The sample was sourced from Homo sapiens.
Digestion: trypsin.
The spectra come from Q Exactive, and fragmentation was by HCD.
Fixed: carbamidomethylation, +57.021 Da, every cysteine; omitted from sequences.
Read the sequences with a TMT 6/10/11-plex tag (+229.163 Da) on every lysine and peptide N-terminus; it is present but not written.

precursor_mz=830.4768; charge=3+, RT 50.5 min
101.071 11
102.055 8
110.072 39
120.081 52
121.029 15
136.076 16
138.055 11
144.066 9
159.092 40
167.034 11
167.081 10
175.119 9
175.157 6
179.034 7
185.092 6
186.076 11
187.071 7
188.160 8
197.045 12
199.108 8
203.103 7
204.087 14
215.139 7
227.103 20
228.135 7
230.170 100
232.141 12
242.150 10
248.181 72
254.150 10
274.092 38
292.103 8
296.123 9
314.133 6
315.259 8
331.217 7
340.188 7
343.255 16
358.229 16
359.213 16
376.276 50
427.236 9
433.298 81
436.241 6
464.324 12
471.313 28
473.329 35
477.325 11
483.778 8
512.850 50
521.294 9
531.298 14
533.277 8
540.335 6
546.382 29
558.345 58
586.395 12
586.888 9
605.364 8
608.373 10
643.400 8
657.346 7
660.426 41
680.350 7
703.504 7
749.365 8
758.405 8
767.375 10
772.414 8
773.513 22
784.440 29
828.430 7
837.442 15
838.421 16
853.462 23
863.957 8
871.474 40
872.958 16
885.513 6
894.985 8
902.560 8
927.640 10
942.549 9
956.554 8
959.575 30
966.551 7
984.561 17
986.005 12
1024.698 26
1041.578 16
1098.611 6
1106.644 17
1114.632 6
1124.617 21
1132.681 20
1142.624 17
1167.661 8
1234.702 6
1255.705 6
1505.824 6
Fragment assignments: 376.276 -> y1 | 433.298 -> y2 | 546.382 -> y3 | 660.426 -> y4 | 773.513 -> y5 | 902.560 -> y6 | 959.575 -> y7 | 1106.644 -> y8 | 1234.702 -> y9 | 358.229 -> b1 | 471.313 -> b2 | 558.345 -> b3 | 784.440 -> b5 | 871.474 -> b6 | 984.561 -> b7 | 1041.578 -> b8 | 1142.624 -> b9 | 1255.705 -> b10 | 643.400 -> y4-NH3 | 942.549 -> y7-NH3 | 540.335 -> b3-H2O | 853.462 -> b6-H2O | 1124.617 -> b9-H2O | 1114.632 -> a9 | 296.123 -> internal SPE-H2O | 314.133 -> internal SPE | 101.071 -> immonium Q | 102.055 -> immonium E | 120.081 -> immonium F | 230.170 -> tag ion
Proposed peptide: QLSPESLGTLQFGELNLGK (confidence 0.99)
Calculated mass: 2488.3943 Da
Mass error: +5.7 ppm
Source protein: Microtubule-associated protein 1A (MAP1A, P78559)
Protein's organism: Homo sapiens
Neutral mass: 2488.409 Da